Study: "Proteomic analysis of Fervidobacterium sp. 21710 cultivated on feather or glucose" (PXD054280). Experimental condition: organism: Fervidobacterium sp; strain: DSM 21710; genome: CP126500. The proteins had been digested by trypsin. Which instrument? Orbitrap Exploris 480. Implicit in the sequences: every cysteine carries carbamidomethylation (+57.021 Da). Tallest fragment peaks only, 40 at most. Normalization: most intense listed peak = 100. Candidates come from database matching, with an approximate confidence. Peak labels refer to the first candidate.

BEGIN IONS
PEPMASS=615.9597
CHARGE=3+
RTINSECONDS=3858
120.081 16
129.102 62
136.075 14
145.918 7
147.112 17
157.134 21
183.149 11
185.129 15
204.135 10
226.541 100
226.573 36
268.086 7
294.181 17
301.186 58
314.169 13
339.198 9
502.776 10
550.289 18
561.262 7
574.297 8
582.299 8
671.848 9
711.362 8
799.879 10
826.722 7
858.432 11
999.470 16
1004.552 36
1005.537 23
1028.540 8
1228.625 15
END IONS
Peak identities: 147.112 (y1 +K); 204.135 (y2 +G); 301.186 (y3 +P); 574.297 (y6 +MAA); 185.129 (b2 +IA); 314.169 (b3 +E); 129.102 (y1-H2O); 157.134 (a2); 136.075 (imm. Y)
Interpretation: IAEMIKM(ox)YM(ox)EMAAPGK [less likely]; or IAEM(ox)IKMYM(ox)EMAAPGK [less likely]; or IAEM(ox)IKM(ox)YMEMAAPGK [less likely]; or IAEMIKMYM(ox)EM(ox)AAPGK [less likely]
Measured neutral mass: 1844.857 Da